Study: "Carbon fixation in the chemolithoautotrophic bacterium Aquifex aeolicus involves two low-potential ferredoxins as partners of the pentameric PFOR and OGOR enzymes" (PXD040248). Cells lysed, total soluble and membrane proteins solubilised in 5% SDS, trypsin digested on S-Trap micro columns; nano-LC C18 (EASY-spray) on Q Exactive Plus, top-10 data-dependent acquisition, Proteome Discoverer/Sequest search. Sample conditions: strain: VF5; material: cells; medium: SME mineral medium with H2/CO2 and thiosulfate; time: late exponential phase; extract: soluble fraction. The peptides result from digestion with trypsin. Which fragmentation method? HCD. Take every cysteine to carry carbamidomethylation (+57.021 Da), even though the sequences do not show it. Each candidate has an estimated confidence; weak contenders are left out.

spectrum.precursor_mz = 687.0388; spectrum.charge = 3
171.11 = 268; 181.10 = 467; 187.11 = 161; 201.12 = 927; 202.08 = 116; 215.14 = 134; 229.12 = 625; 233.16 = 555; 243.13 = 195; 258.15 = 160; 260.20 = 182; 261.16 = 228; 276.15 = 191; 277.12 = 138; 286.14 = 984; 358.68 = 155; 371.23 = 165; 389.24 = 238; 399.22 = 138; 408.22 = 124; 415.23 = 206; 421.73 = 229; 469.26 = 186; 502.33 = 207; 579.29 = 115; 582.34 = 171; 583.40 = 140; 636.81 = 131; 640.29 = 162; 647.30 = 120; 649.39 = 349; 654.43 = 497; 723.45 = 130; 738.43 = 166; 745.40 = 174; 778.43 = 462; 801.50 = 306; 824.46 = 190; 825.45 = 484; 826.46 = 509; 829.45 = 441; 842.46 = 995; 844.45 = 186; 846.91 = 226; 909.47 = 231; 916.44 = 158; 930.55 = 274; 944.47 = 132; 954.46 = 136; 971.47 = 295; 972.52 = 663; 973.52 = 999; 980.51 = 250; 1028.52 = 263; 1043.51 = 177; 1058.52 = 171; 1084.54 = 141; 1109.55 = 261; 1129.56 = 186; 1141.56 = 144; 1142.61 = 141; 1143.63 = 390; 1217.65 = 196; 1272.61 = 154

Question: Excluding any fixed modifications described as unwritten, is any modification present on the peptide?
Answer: No, none to report.

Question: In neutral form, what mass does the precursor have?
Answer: The value is 2058.095 Da, the product of (m/z − 1.00728) and 3.

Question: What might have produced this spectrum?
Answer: RLLTVAFETGEPYIFFR, probability 99%

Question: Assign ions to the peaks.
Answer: 421.73 = y(6)(2+); 469.26 = y(3); 582.34 = y(4); 654.43 = b(6); 745.40 = y(5); 801.50 = b(7); 842.46 = y(6); 930.55 = b(8); 954.46 = y(7)-NH3; 1028.52 = y(8); 1129.56 = y(9); 1217.65 = b(11)